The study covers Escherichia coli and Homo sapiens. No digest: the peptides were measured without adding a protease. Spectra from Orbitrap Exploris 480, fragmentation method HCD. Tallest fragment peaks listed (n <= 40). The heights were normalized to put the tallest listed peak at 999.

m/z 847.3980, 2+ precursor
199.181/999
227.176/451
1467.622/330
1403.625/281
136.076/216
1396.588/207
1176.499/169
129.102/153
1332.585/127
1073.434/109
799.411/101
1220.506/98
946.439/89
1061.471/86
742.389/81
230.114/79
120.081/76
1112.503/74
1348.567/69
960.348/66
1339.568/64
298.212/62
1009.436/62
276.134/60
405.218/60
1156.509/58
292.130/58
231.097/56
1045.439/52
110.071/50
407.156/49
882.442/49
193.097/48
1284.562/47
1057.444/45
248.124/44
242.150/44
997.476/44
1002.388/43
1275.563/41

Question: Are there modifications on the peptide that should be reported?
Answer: Yes, it is modified: oxidation on M8.

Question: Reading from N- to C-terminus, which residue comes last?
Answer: T (threonine).

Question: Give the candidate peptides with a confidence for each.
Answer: LIAGYDDM[Oxidation]GPHIFQT
Chance of being right: 99%
Other possibilities: nothing close

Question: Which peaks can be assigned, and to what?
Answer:
- 110.071: imm H
- 120.081: imm F
- 136.076: imm Y
- 199.181: a2
- 227.176: b2
- 230.114: y2-H2O
- 231.097: y2-NH3
- 242.150: internal-IAG
- 248.124: y2
- 276.134: internal-FQ
- 292.130: internal-AGY
- 298.212: b3
- 407.156: internal-AGYD
- 742.389: y6
- 799.411: y7
- 882.442: y8-CH4SO
- 946.439: y8
- 997.476: y9-CH4SO
- 1061.471: y9
- 1112.503: y10-CH4SO
- 1176.499: y10
- 1275.563: y11-CH4SO
- 1332.585: y12-CH4SO
- 1339.568: y11
- 1396.588: y12
- 1403.625: y13-CH4SO
- 1467.622: y13